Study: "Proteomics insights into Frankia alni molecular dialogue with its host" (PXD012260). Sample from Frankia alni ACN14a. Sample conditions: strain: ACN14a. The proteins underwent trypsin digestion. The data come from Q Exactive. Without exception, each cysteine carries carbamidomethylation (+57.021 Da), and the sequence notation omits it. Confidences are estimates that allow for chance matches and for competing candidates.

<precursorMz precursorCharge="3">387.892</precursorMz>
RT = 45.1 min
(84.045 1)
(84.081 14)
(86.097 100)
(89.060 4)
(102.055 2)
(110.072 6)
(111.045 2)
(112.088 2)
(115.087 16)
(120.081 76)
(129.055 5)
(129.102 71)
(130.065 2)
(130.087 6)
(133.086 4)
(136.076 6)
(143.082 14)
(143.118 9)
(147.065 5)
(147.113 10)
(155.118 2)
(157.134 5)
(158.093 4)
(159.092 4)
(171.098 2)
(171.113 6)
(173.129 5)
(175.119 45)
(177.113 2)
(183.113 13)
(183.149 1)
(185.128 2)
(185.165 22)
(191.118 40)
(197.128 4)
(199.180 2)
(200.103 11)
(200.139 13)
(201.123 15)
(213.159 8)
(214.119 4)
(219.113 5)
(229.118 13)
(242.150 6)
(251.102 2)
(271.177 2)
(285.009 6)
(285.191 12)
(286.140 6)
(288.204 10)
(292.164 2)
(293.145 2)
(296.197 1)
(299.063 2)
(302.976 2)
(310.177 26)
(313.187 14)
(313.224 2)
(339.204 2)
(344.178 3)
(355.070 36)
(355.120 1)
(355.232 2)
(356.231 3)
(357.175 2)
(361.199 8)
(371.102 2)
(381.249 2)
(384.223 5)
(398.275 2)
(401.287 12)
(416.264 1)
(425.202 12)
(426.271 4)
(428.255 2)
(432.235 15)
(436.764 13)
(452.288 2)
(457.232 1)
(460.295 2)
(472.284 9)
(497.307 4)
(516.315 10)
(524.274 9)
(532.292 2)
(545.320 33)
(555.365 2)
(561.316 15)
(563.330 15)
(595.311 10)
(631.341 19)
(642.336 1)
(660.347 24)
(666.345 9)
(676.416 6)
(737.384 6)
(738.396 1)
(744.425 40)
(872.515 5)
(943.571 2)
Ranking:
1) AFAKLDDLIR - secure
Matched intensity: 40% | Cleavages seen: 8 of 9 | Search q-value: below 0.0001 | Taxon: Frankia alni | Neutral mass: 1160.654 Da | Residues the ladder does not order: A1-F2
Matched peaks: K-17 immonium at 84.081, L/I immonium at 86.097, R-17 immonium at 112.088, F immonium at 120.081, y1-17 at 158.093, y1 at 175.119, a2 at 191.118, b2 at 219.113, y2-17 at 271.177, y2 at 288.204, int(AKL) at 313.224, y3 at 401.287, y7-17^2+ at 428.255, y7^2+ at 436.764, int(LDDL) at 457.232, int(FAKL) at 460.295, y8^2+ at 472.284, y4 at 516.315, y5 at 631.341, y6 at 744.425, y7 at 872.515